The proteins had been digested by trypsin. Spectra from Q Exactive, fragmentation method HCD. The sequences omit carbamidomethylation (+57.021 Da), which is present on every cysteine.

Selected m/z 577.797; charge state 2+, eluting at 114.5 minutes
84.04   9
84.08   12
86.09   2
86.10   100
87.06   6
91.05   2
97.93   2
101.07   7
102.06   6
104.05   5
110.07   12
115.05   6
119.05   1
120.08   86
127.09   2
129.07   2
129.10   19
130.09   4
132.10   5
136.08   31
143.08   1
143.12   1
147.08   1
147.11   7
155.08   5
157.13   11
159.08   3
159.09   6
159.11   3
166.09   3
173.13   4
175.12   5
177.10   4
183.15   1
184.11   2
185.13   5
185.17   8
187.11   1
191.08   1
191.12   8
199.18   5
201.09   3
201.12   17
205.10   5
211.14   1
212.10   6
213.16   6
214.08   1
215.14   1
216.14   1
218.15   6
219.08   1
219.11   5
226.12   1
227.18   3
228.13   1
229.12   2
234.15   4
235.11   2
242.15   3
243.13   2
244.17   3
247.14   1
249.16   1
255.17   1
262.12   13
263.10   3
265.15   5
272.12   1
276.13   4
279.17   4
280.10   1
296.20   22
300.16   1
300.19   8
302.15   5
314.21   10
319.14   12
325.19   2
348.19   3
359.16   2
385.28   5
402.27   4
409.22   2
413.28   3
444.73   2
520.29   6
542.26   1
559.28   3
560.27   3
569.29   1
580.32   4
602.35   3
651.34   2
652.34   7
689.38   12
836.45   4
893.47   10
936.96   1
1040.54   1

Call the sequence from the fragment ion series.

At charge 2+, a precursor m/z of 577.797 gives a neutral mass of 1153.579 Da.

Reading the y ions from the C-terminus, with water plus a proton (19.018) as the start:
y1 147.11: +128.09 = K
y2 218.15: +71.04 = A
y4 402.27: +184.12 = perhaps A + L/I (order unknown)
y6 602.35: +200.08 = perhaps A + E (order unknown)
y7 689.38: +87.03 = S
y8 836.45: +147.07 = F
y9 893.47: +57.02 = G
y10 1040.54: +147.07 = F
Final y -> MH+: 114.05 = maybe N, or G + G

b series, N-terminal end first, starting from the mass of a proton (1.007):
b ion 115.05: +114.04 = maybe N, or G + G
b ion 262.12: +147.07 = F
b ion 319.14: +57.02 = G

Result: <gap 114.04>FGFS<gap 200.08><gap 184.12>AK, incomplete where a mass is shown.

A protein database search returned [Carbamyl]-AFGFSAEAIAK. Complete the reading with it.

- [Carbamyl]-A: calculated 114.043, observed 114.04
- AE: calculated 200.080, observed 200.08
- AI: calculated 184.121, observed 184.12
The peptide's calculated mass is 1153.577 Da.

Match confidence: probable
Ion assignments: y1+ = 147.11, y2+ = 218.15, y4+ = 402.27, y6+ = 602.35, y7+ = 689.38, y8+ = 836.45, y9+ = 893.47, y10+ = 1040.54, b1+ = 115.05, b2+ = 262.12, b3+ = 319.14, y1-H2O+ = 129.10, y1-NH3+ = 130.09, y2-NH3+ = 201.12, y3-NH3+ = 314.21, a1+ = 87.06, AI-CO internal = 157.13, SA internal = 159.08, FG-CO internal = 177.10, AI internal = 185.13, AE internal = 201.09, FG internal = 205.10, FS internal = 235.11, AEA internal = 272.12, SAEA internal = 359.16, imm(E-H2O) = 84.04, imm(K-NH3) = 84.08, imm(L/I) = 86.10, imm(E) = 102.06, imm(F) = 120.08